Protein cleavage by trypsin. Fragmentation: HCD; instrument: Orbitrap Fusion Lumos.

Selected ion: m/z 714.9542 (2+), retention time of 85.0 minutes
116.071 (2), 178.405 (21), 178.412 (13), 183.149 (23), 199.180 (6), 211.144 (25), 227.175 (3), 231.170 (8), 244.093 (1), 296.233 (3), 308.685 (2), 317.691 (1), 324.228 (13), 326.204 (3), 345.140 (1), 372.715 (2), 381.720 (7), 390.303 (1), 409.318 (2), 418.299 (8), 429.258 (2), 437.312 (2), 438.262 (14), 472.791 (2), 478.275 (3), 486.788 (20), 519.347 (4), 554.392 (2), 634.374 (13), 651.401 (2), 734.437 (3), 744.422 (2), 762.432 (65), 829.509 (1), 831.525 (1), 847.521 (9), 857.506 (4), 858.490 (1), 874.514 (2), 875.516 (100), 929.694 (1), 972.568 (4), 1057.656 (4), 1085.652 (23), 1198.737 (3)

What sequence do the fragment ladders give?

The uncharged mass of the precursor at m/z 714.9542 (2+) is 1427.894 Da.

b ladder, read from the N-terminal end, beginning with a proton (1.007):
b1 418.299: +417.292 = L/I with the terminal +304.21
b2 519.347: +101.048 = T
b3 634.374: +115.027 = D
b4 762.432: +128.058 = Q
b5 875.516: +113.084 = L/I
b6 972.568: +97.052 = P
b7 1085.652: +113.084 = L/I
b8 1198.737: +113.085 = L/I
Last b ion to whole peptide (MH+, less water): 212.15 = possibly L/I + V (order not shown)

Reading, N- to C-terminus: (+304.21)-LTDQLPLL<212.15> (unresolved stretches are given as masses). Read L as L or I.

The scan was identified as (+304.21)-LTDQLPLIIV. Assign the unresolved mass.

212.15: IV, 212.152 by calculation
Whole peptide: calculated 1427.892 Da, measured 1427.894.

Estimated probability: 99%
Matched peaks: {"LP-CO internal": 183.15, "LI-CO internal": 199.18, "LP internal": 211.14, "LI internal": 227.18, "y2": 231.17, "DQ internal": 244.09, "LPL internal": 324.23, "TDQ internal": 345.14, "a1": 390.30, "b1": 418.30, "LPLI internal": 437.31, "b2": 519.35, "y5": 554.39, "b3": 634.37, "a4": 734.44, "b4-H2O": 744.42, "b4": 762.43, "a5": 847.52, "b5-H2O": 857.51, "b5-NH3": 858.49, "b5": 875.52, "b6": 972.57, "a7": 1057.66, "b7": 1085.65, "b8": 1198.74}